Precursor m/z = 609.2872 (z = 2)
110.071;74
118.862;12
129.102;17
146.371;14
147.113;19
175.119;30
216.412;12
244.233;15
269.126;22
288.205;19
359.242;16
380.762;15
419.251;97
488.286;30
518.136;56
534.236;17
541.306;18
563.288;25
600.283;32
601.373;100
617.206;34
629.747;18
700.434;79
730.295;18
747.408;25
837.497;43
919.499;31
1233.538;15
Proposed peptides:
- DDSPSDIAEIR (low)
Precursor neutral mass: 1216.560 Da
Fragment assignments:
175.12: y1
288.21: y2
488.29: y4
600.28: precursor-H2O++
601.37: y5
617.21: b6
730.30: b7

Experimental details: Organism(s): Homo sapiens. The sample: material: cell lysate affinity pull-down. Digestion of the proteins employed trypsin. Data were collected with HCD fragmentation on Q Exactive Plus.